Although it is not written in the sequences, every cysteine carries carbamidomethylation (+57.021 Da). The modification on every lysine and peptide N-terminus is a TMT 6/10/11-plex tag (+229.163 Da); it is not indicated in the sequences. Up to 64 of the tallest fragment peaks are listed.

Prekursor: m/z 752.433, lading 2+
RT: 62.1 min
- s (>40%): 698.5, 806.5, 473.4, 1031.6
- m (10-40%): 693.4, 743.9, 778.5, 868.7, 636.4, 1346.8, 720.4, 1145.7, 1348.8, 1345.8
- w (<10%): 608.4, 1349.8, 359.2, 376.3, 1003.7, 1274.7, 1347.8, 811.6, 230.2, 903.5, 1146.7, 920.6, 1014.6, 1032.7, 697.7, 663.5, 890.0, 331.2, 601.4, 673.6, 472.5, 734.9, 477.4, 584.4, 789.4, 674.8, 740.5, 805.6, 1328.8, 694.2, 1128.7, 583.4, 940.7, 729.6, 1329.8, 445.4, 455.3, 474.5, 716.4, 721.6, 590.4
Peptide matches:
#1 ENYGLPQPK: 99%
PTMs: only the fixed ones | Calculated mass: 1502.8499 Da | Share of listed intensity explained: 78% | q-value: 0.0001 | Protein: Mitotic checkpoint serine/threonine-protein kinase BUB1 (BUB1, O43683) | Neutral mass: 1502.851 Da
Matched peaks:
331.2: a1
359.2: b1
376.3: y1
445.4: a2
473.4: y2
474.5: y2 iso1
583.4: y3-H2O
584.4: y3-NH3
601.4: y3
608.4: a3
636.4: b3
693.4: b4
694.2: b4 iso1
698.5: y4
778.5: a5
789.4: b5-NH3
806.5: b5
811.6: y5
868.7: y6
903.5: b6
1003.7: a7
1031.6: y7
1032.7: y7 iso1
1145.7: y8
1146.7: y8 iso1

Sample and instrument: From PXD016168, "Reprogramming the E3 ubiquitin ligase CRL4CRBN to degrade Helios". The sample under study is from Homo sapiens. The sample: run type: fraction series; strain: Jurkat; material: cells; health: T-cell acute lymphoblastic leukemia cell line; time: 4 hours; tmt channels: vehicle (DMSO) x3, ALV1 1 µM, ALV2 1 µM; fraction: 10. Protease: trypsin. Recorded with CID fragmentation (instrument: Orbitrap Fusion Lumos). MS2 resolution: low (0.5 m/z tolerance).